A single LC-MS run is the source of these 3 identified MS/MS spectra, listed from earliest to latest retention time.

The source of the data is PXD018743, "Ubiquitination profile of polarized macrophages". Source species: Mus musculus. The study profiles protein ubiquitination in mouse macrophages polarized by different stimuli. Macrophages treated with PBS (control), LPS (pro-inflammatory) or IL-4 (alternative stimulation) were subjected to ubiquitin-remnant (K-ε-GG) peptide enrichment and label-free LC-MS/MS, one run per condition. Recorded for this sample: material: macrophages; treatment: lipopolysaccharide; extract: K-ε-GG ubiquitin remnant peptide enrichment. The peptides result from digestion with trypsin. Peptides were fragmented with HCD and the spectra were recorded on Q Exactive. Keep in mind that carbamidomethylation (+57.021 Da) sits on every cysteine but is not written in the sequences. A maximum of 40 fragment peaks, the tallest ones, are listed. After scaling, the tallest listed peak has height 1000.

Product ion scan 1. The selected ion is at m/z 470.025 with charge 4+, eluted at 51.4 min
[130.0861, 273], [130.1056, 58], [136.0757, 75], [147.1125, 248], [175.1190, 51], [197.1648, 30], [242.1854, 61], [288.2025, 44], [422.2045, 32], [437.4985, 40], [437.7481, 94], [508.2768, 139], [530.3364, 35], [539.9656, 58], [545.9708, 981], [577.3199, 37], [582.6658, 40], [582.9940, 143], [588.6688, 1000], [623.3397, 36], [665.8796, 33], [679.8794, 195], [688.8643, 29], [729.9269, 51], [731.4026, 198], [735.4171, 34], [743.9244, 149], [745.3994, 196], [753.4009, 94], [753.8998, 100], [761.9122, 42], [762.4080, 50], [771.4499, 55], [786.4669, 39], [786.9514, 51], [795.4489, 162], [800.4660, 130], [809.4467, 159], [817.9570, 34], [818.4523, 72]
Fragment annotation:
- 147.11: y1+
- 422.20: y4+
- 761.91: y13++
- 508.28: y13+++
- 818.45: y14++
- 545.97: y14+++
- 588.67: y15+++
- 242.19: b2+
- 800.47: b14++
- 130.09: y1-NH3+
- 745.40: y7-H2O+
- 753.40: y13-NH3++
- 809.45: y14-H2O++
- 753.90: y13-NH3++ isotope
- 762.41: y13++ isotope
Call: IKISFRVNREIVSGMK (prob. 0.85)

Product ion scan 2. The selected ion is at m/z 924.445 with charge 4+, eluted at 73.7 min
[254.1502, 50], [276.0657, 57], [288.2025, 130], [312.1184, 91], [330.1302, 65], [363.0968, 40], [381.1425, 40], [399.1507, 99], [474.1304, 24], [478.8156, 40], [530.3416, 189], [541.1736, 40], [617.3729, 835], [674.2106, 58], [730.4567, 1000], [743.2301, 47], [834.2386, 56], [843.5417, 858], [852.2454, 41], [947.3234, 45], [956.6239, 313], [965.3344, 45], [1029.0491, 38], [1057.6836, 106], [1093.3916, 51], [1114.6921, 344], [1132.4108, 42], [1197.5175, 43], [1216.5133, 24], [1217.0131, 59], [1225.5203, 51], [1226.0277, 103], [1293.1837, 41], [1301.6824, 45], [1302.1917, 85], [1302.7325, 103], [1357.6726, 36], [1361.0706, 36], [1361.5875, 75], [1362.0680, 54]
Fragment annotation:
- 288.20: y2+
- 530.34: y3+
- 617.37: y4+
- 730.46: y5+
- 843.54: y6+
- 956.62: y7+
- 478.82: y7++
- 1114.69: y9+
- 1301.68: y25++
- 330.13: b3+
- 852.25: b7+
- 965.33: b8+
- 1093.39: b9+
- 1225.52: b24++
- 1293.18: y25-NH3++
- 312.12: b3-H2O+
- 399.15: b4-H2O+
- 674.21: b6-H2O+
- 834.24: b7-H2O+
- 947.32: b8-H2O+
- 1132.41: b10-H2O+
- 1216.51: b24-H2O++
- 1217.01: b24-NH3++
- 1361.07: b27-H2O++
- 276.07: internal CD
- 363.10: internal SCD
- 1226.03: b24++ isotope
- 1302.19: y25++ isotope
Call: EAESCDCLQGFQLTHSLGGGTGSGMGTLLISK(gg)IR (prob. 0.90)

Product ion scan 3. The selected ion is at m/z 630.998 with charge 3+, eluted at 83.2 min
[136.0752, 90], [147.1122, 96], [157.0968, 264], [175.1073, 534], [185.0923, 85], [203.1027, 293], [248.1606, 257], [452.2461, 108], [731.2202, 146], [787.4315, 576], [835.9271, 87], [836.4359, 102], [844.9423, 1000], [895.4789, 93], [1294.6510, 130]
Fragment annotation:
- 147.11: y1+
- 248.16: y2+
- 452.25: y4+
- 787.43: y13++
- 844.94: y14++
- 895.48: y15++
- 203.10: b2+
- 835.93: y14-H2O++
- 836.44: y14-NH3++
- 185.09: b2-H2O+
- 175.11: a2+
- 157.10: internal VG
- 136.08: immonium Y
Call: TTDGYLLRLFCVGFTK (prob. 0.90)